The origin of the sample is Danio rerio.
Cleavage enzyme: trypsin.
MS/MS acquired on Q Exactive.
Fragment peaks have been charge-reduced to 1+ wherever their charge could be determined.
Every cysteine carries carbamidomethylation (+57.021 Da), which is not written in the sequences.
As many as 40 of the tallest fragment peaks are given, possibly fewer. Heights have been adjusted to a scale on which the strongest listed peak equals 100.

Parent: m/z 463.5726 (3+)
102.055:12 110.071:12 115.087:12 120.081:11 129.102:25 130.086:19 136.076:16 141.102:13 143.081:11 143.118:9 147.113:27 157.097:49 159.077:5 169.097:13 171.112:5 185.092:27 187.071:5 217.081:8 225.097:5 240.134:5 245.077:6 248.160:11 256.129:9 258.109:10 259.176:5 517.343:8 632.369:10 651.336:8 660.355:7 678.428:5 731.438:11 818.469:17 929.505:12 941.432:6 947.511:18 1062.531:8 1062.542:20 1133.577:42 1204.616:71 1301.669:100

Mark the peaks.
102.055: immonium E; 115.087: AA-CO internal; 129.102: y1-H2O; 130.086: y1-NH3; 141.102: PA-CO internal; 143.081: AA internal; 147.113: y1; 157.097: a2; 159.077: AD-CO internal; 169.097: PA internal; 185.092: b2; 187.071: AD internal; 217.081: ES internal; 240.134: PAA internal; 245.077: DE internal; 248.160: y2; 256.129: b3; 258.109: AAD internal; 259.176: y4++; 517.343: y4; 632.369: y5; 651.336: y12++; 731.438: y6; 818.469: y7; 929.505: y8-H2O; 947.511: y8; 1062.542: y9; 1133.577: y10; 1204.616: y11; 1301.669: y12

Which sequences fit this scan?
SPAADESVDRITK [99%]

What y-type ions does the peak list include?
y1, y2, y4, y5, y6, y7, y8, y9, y10, y11 and y12.

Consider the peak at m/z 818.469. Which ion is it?
The identity of the m/z 818.469 peak is y7: the last 7 residues (SVDRITK), charge 1+.